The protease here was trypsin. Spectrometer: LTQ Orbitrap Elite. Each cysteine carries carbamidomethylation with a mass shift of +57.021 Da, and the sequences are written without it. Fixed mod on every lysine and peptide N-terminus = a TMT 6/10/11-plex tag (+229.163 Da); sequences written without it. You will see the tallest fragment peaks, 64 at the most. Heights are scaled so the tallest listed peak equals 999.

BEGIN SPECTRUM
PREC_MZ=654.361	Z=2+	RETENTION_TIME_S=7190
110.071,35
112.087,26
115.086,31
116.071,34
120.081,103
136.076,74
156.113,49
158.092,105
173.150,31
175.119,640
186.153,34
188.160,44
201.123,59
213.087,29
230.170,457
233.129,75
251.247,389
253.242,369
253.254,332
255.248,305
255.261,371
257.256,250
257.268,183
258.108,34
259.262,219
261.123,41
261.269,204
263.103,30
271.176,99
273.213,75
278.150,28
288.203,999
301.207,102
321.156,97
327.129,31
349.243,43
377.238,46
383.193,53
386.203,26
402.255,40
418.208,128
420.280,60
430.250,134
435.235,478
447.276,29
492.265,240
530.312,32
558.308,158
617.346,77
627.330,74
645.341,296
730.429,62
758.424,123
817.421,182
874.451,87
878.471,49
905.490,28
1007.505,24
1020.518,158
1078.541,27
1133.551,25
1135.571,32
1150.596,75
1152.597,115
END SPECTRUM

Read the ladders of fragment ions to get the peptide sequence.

Neutral mass 1306.707 Da (precursor m/z 654.361, 2+).

From a start of water plus a proton (19.018), the y ions read from the C-terminal end:
y1 175.119: +156.101 = R
y2 288.203: +113.084 = L/I
y 878.471: +590.268 = an unread stretch
Last y ion to MH+: 429.24 = possibly A + E, after taking off the terminal +229.16

Take a proton (1.007) as the start and read the b series from the N-terminus:
b1 301.207: +300.200 = A with the terminal +229.16
b2 430.250: +129.043 = E
b3 558.308: +128.058 = Q
b4 645.341: +87.033 = S
b5 758.424: +113.083 = L/I
b6 905.490: +147.066 = F
b7 1020.518: +115.028 = D
Final b -> MH+ less water: 269.19 = possibly L/I + R

Peptide matched to the spectrum: AEQSIFDIR, computed mass 1306.708 Da. Note that the steps do not separate L from I.

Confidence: 0.99
Peak assignments:
175.119	y1 +R
288.203	y2 +I
878.471	y7
301.207	b1 +A
430.250	b2 +E
558.308	b3 +Q
645.341	b4 +S
758.424	b5 +I
905.490	b6 +F
1020.518	b7 +D
158.092	y1-NH3
271.176	y2-NH3
386.203	y3-NH3
627.330	b4-H2O
273.213	a1
402.255	a2
530.312	a3
617.346	a4
730.429	a5
112.087	immonium R-NH3
120.081	immonium F
230.170	tag ion